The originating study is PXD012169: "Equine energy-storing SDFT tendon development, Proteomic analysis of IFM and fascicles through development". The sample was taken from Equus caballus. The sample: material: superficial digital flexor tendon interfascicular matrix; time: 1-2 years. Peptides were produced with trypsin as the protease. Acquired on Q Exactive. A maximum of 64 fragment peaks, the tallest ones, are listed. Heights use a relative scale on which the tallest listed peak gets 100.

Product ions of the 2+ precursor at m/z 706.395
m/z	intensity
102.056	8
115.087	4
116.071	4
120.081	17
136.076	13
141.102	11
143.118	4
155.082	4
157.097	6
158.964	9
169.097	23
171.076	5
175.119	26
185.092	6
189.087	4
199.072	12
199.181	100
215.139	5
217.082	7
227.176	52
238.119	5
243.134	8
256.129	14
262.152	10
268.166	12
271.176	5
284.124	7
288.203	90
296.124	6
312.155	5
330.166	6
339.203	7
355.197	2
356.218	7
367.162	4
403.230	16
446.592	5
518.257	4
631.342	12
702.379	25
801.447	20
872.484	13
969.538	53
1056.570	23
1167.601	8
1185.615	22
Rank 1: LLESPAVALDDIR (99%)
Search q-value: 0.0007 | From protein: Cartilage intermediate layer protein 2 (CILP2, F7CCP9) | Order not shown by the fragments: none
Ion assignments:
y1+: 175.119
y2+: 288.203
y3+: 403.230
y4+: 518.257
y5+: 631.342
y6+: 702.379
y7+: 801.447
y8+: 872.484
y9+: 969.538
y10+: 1056.570
y11+: 1185.615
b2+: 227.176
b3+: 356.218
y2-NH3+: 271.176
y11-H2O+: 1167.601
a2+: 199.181
internal PA-CO: 141.102
internal SP-CO: 157.097
internal PA: 169.097
internal SP: 185.092
internal ES-CO: 189.087
internal ES-H2O: 199.072
internal LE-CO: 215.139
internal ES: 217.082
internal SPA-H2O: 238.119
internal LE: 243.134
internal SPA: 256.129
internal PAV: 268.166
internal LES-H2O: 312.155
internal LES: 330.166
internal PAVA: 339.203
internal SPAV: 355.197
imm. E: 102.056